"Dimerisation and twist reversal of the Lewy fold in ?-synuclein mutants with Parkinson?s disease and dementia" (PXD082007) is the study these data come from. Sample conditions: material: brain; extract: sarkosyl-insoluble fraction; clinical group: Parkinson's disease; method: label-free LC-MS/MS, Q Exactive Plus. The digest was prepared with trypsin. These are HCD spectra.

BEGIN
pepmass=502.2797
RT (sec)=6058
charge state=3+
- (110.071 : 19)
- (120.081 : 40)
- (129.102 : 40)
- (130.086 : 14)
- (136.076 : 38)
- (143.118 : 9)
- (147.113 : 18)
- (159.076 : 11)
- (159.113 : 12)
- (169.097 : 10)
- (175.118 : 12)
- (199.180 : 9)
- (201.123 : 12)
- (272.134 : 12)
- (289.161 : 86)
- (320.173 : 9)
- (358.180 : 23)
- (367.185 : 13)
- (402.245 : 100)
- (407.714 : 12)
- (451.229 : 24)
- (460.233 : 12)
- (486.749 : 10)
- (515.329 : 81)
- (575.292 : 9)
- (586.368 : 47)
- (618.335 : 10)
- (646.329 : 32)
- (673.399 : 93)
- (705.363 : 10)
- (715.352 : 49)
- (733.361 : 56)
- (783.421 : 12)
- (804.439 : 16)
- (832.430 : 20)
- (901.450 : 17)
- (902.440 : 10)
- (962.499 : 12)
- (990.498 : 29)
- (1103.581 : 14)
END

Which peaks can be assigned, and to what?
[(136.076, "imm. Y"), (159.076, "internal AS"), (169.097, "internal PA"), (175.118, "y1"), (272.134, "y3-NH3"), (289.161, "y3"), (320.173, "b2"), (358.180, "b7-H2O 2+"), (367.185, "b7 2+"), (402.245, "y4"), (407.714, "b8-H2O 2+"), (451.229, "b9-H2O 2+"), (460.233, "b9 2+"), (486.749, "b10-H2O 2+"), (515.329, "y5"), (575.292, "b5"), (586.368, "y6"), (618.335, "a6"), (646.329, "b6"), (673.399, "y7"), (705.363, "a7"), (715.352, "b7-H2O"), (733.361, "b7"), (804.439, "a8"), (832.430, "b8"), (901.450, "b9-H2O"), (902.440, "b9-NH3"), (962.499, "a10"), (990.498, "b10"), (1103.581, "b11")]

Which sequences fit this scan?
1) YRPASASVSALIGGR [secure]

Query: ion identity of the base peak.
At m/z 402.245 the ion is y4, which denotes the last 4 residues (IGGR), charge 1+.

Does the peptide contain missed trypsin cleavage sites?
It has none.